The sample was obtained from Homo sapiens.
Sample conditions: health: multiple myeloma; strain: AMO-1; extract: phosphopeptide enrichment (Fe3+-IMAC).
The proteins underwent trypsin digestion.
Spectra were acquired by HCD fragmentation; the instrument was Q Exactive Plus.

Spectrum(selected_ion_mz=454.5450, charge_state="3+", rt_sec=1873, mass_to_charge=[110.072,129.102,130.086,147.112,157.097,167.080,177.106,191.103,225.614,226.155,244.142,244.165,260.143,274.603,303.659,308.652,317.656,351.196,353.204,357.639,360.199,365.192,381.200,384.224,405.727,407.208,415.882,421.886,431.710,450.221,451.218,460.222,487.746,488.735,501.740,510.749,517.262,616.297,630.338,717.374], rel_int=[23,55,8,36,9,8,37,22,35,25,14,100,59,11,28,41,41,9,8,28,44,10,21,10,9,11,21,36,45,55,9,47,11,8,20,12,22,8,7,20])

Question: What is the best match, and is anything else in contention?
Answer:
  RSHS(+79.97)PSIDGTPK (firm, 99%)

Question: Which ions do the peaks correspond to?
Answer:
110.072	imm H
129.102	y1-H2O
130.086	y1-NH3
147.112	y1
191.103	b3++
225.614	b4-H3PO4++
226.155	y2-H2O
244.142	b2
244.165	y2
274.603	b4++
317.656	b6-H3PO4++
353.204	a3
357.639	b6-H2O++
381.200	b3
384.224	y4-H2O
421.886	parent-H3PO4+++
431.710	b8-H3PO4++
450.221	b4-H3PO4
460.222	b9-H3PO4++
510.749	b10-H3PO4++
517.262	y5
630.338	y6
717.374	y7

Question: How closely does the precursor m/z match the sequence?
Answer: Error -0.3 ppm vs. calculated m/z 454.5452.

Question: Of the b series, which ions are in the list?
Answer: b2, b3 and b4.

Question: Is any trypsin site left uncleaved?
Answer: 1, on the C-terminal side of R1.